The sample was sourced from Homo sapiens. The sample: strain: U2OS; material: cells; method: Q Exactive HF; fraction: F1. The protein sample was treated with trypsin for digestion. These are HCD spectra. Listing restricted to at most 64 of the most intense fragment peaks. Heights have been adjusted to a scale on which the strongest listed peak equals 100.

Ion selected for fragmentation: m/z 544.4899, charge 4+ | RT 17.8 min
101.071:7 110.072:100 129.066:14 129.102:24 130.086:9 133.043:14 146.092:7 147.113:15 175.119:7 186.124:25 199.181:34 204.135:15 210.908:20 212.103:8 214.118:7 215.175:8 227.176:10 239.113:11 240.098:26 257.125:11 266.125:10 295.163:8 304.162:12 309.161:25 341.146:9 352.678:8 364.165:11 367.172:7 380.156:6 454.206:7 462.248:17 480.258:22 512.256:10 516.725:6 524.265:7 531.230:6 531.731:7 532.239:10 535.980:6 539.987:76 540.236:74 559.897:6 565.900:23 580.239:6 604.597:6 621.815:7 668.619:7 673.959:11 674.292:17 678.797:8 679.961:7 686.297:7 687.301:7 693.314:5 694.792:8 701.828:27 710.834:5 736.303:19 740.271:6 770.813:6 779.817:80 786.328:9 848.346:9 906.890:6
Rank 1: HQTIHSGERPYEC(+57.02)SEC(+57.02)GK
Estimated probability: 99%
Modified residues: carbamidomethylation on C13 and carbamidomethylation on C16
Formula: C88H135N29O32S2
Mass error: +1.6 ppm
Explained intensity: 62%
Cleavages seen: 11 of 17
Order taken from the database: G7-E12, S14-E15
Ion assignments:
  101.071 immonium Q
  110.072 immonium H
  129.102 y1-H2O+
  130.086 y1-NH3+
  133.043 immonium C(cam)
  147.113 y1+
  186.124 y2-H2O+
  204.135 y2+
  266.125 b2+
  309.161 b5++
  352.678 b6++
  364.165 y3+
  367.172 b3+
  462.248 b4-H2O+
  480.258 b4+
  539.987 prec-H2O++++
  540.236 prec-NH3++++
  565.900 y14+++
  580.239 y5+
  604.597 b15+++
  679.961 y17+++
  736.303 y12++
  740.271 y6+
  770.813 y13-H2O++
  779.817 y13++
  848.346 y14++